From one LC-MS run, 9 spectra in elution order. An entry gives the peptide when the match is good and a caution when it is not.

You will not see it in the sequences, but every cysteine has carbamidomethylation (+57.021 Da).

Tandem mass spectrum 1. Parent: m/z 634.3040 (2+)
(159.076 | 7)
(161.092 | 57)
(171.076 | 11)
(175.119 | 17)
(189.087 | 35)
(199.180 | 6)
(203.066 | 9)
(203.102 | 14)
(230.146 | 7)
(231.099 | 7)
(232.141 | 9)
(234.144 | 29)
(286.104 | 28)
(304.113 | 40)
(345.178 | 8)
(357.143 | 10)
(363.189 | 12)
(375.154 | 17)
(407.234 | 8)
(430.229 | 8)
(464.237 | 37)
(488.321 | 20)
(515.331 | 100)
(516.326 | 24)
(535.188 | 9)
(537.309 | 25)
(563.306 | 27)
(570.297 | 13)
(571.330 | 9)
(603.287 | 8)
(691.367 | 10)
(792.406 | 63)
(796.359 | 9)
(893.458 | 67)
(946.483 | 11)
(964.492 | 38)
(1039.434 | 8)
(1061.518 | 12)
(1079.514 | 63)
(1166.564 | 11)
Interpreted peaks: 161.092 = a2, 171.076 = b2-H2O, 189.087 = b2, 203.066 = internal SD, 203.102 = internal TT, 231.099 = internal SE[+14.0157], 234.144 = y2, 286.104 = b3-H2O, 304.113 = b3, 357.143 = b4-H2O, 375.154 = b4, 430.229 = internal TTQV, 464.237 = y4, 563.306 = y5, 691.367 = y6, 792.406 = y7, 893.458 = y8, 946.483 = y9-H2O, 964.492 = y9, 1061.518 = y10-H2O, 1079.514 = y10, 1166.564 = y11
Sequences that fit: {"TSDATTQVSE[+14.0157]SK": 0.50}

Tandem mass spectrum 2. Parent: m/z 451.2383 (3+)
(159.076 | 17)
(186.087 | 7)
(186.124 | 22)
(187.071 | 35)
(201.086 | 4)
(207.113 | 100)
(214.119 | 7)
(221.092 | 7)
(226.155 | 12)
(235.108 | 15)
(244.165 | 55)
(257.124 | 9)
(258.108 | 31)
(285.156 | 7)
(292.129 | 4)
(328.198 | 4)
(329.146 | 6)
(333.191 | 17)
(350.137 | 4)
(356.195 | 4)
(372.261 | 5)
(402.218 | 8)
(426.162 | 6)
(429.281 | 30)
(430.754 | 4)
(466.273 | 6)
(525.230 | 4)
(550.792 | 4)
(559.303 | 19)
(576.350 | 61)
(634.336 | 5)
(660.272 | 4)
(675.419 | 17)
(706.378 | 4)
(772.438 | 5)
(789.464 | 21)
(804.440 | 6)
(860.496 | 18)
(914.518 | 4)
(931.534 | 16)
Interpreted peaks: 159.076 = internal GE-CO, 186.087 = internal AN, 186.124 = internal GK, 187.071 = internal GE, 201.086 = internal EA, 207.113 = a2, 214.119 = internal NV, 221.092 = internal YG, 226.155 = y2-H2O, 235.108 = b2, 244.165 = y2, 257.124 = internal AAN, 258.108 = internal GEA, 285.156 = internal ANV, 292.129 = b3, 329.146 = internal GEAA, 333.191 = internal FGK, 350.137 = internal YGE, 356.195 = internal AANV, 372.261 = y3, 429.281 = y4, 430.754 = y8^2, 466.273 = y9^2, 550.792 = y11-NH3^2, 559.303 = y11^2, 576.350 = y5, 675.419 = y6, 772.438 = y7-NH3, 789.464 = y7, 860.496 = y8, 914.518 = y9-NH3, 931.534 = y9
Sequences that fit: {"AYGEAANVFGKPK": 0.99}
Modifications: none
Monoisotopic mass: 1350.6932 Da
Precursor error: -0.1 ppm
Share of listed intensity explained: 94%
Cleavage: one end was not made by the enzyme

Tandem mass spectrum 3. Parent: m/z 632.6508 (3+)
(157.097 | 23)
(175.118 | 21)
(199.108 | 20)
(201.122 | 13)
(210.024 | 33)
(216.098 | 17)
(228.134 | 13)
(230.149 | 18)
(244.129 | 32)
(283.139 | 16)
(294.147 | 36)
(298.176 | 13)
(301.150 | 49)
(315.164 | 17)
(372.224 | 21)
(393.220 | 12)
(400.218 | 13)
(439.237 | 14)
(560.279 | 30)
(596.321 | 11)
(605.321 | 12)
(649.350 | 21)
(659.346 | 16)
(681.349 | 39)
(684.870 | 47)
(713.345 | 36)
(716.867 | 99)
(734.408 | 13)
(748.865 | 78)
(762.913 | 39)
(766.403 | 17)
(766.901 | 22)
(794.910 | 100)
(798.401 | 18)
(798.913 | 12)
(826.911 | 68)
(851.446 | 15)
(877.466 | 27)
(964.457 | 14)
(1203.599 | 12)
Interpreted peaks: 228.134 = internal GVA, 230.149 = y2-CH4SO, 244.129 = b3, 283.139 = b4-H2O, 294.147 = y2, 301.150 = b4, 315.164 = internal GVAS, 372.224 = a5, 393.220 = y3, 400.218 = b5, 681.349 = y12-CH4SO^2, 713.345 = y12^2, 716.867 = y13-CH4SO^2, 748.865 = y13^2, 766.403 = y14-CH4SO^2, 766.901 = y14-CH4SO^2 M+1, 794.910 = y15-CH4SO^2, 798.401 = y14^2, 826.911 = y15^2
Sequences that fit: {"SGVGVASM[+31.9898]GVMRPELVM[+15.9949]K": 0.25, "SGVGVASMGVM[+31.9898]RPELVM[+15.9949]K": 0.15}
The peaks do not settle the modification site.

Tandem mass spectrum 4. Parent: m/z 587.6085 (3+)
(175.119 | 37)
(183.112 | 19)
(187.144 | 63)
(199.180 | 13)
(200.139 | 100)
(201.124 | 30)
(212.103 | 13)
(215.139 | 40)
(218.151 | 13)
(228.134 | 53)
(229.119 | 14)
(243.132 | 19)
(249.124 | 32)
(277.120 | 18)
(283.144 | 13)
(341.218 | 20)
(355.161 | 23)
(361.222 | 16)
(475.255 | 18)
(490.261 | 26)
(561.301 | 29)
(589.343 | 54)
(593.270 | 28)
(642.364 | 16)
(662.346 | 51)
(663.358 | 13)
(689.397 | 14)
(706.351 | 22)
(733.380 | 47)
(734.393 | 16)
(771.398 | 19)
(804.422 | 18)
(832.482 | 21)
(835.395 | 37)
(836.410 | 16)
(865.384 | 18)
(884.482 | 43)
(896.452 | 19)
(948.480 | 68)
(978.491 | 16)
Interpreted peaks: none
Sequences that fit: no reliable match

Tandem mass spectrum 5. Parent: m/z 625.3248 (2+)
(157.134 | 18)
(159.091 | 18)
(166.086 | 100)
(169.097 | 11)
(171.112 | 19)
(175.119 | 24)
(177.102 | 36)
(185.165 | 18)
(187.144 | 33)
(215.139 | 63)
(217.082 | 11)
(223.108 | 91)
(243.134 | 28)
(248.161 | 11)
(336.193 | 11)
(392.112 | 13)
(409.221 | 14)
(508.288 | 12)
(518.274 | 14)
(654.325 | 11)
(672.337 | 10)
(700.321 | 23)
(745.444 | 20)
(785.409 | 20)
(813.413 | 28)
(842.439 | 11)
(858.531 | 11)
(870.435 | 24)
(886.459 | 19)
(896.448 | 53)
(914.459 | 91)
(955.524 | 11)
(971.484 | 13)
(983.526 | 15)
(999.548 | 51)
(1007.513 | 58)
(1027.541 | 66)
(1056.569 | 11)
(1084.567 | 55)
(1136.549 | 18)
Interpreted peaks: 166.086 = y1, 171.112 = internal LG, 215.139 = a2, 223.108 = y2, 243.134 = b2, 336.193 = y3, 700.321 = b6, 813.413 = b7, 886.459 = a8, 896.448 = b8-H2O, 914.459 = b8, 999.548 = a9, 1007.513 = y9, 1027.541 = b9, 1056.569 = a10, 1084.567 = b10, 1136.549 = y10
Sequences that fit: {"LEGERDITLGF": 0.99}
Modifications: none
Monoisotopic mass: 1248.6350 Da
Precursor error: +0.0 ppm
Share of listed intensity explained: 68%
Cleavage: one end was not made by the enzyme

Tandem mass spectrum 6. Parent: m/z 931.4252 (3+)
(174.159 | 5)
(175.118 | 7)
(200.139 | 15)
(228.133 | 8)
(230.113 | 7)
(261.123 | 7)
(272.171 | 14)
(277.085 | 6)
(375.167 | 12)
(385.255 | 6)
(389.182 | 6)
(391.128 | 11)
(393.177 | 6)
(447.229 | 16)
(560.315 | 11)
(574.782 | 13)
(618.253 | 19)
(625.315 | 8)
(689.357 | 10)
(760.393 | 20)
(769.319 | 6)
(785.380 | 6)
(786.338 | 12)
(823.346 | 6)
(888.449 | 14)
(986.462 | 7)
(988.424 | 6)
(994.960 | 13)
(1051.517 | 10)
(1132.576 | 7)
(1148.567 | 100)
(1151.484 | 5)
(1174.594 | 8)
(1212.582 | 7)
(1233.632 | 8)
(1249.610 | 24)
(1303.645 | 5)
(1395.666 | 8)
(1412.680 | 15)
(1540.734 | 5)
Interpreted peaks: 175.118 = y1, 200.139 = a2, 228.133 = b2, 230.113 = internal TQ, 261.123 = internal PY, 375.167 = internal YTQ-H2O, 389.182 = internal PYQ, 393.177 = internal YTQ, 447.229 = y4, 560.315 = y5, 574.782 = y10^2, 625.315 = y11^2, 689.357 = y6, 760.393 = y7, 888.449 = y8, 988.424 = b8, 1051.517 = y9, 1148.567 = y10, 1151.484 = b9, 1249.610 = y11, 1395.666 = y12-NH3, 1412.680 = y12, 1540.734 = y13
Sequences that fit: {"NIMENPAW[+31.9898]YTQYTPYQAEISQGR": 0.45, "NIM[+31.9898]ENPAWYTQYTPYQAEISQGR": 0.40}
The peaks do not settle the modification site.

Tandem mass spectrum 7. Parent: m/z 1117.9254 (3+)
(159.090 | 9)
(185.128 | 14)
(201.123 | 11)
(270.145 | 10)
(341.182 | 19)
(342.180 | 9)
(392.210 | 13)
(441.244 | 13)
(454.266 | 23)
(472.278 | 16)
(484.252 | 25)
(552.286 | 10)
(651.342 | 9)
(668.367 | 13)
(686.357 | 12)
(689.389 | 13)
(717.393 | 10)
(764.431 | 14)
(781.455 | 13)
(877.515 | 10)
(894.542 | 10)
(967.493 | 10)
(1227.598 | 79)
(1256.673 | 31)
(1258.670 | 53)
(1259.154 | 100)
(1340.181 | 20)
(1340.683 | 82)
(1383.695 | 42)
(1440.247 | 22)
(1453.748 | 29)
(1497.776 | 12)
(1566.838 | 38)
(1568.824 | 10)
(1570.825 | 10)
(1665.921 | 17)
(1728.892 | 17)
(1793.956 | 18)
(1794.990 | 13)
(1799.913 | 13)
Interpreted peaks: 185.128 = b2, 201.123 = y2-NH3, 341.182 = b4-H2O, 454.266 = b5-H2O, 472.278 = b5, 689.389 = y7, 1256.673 = y12, 1258.670 = y24^2, 1340.181 = y25^2, 1340.683 = y25^2 M+1, 1383.695 = y26^2, 1440.247 = y27^2, 1570.825 = y15, 1728.892 = y17, 1799.913 = y18
Sequences that fit: {"ALSSLLSYPLYETLASAEGKPILEDGVSEVAK as its M+1 isotope": 0.90}
Modifications: none
Monoisotopic mass: 3349.7545 Da
Share of listed intensity explained: 43%

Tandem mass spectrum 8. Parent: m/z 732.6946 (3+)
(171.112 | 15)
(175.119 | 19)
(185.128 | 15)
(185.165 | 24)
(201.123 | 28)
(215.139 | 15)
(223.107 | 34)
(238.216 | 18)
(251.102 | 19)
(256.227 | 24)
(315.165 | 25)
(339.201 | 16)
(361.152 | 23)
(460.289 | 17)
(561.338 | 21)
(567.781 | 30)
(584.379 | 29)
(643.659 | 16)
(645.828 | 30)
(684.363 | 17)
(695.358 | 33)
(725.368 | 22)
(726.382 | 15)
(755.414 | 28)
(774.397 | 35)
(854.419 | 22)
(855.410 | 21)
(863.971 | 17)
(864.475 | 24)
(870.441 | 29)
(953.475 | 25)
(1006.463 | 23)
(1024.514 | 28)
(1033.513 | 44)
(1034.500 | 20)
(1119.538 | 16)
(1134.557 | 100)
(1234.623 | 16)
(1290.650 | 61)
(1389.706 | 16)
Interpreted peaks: 185.128 = b2, 201.123 = y2-NH3, 684.363 = b7, 725.368 = y7, 854.419 = y8, 953.475 = y9, 1024.514 = y10, 1234.623 = y12-H2O
Sequences that fit: {"IAEAADLMQEVAVETFGAMAK as its M+1 isotope": 0.90}
Modifications: none
Monoisotopic mass: 2194.0650 Da
Share of listed intensity explained: 17%

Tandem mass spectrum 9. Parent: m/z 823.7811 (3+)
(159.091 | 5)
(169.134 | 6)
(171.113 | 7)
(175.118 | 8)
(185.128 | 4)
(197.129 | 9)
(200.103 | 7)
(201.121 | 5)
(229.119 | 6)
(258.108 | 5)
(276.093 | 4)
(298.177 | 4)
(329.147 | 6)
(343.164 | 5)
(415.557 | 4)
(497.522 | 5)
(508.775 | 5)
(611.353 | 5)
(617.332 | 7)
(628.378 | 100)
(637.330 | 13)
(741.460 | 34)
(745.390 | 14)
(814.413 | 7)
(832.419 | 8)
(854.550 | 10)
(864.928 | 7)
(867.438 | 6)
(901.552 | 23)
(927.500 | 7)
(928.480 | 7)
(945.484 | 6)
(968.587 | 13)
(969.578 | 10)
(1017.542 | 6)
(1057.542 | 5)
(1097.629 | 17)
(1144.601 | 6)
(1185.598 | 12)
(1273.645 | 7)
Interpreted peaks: 169.134 = a2, 171.113 = internal GL, 175.118 = y1, 185.128 = internal IA, 197.129 = b2, 200.103 = internal AQ, 201.121 = internal VT, 229.119 = internal EV, 258.108 = internal QE, 298.177 = b3, 329.147 = internal AQE, 343.164 = internal VEN, 611.353 = y6-NH3, 617.332 = b6, 628.378 = y6, 741.460 = y7, 745.390 = b7, 814.413 = b8-H2O, 832.419 = b8, 854.550 = y8, 927.500 = b9-H2O, 928.480 = b9-NH3, 968.587 = y9, 1097.629 = y10, 1144.601 = b11, 1273.645 = b12
Sequences that fit: {"PVTFTAQSIAQEVENLIPSGLVR": 0.99}
Modifications: none
Monoisotopic mass: 2468.3275 Da
Precursor error: -2.4 ppm
Share of listed intensity explained: 74%

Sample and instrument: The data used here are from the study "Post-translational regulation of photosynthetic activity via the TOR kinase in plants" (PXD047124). In terms of species, the sample is from Nicotiana benthamiana. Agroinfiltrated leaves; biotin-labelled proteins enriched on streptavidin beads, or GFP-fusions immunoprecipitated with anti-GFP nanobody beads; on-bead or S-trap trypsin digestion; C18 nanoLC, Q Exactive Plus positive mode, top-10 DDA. Conditions of this sample: material: leaf; treatment: biotin labelling; time: 2 h; extract: streptavidin enrichment of biotinylated proteins. Proteins were subjected to digestion with trypsin. Fragment ions were generated by HCD.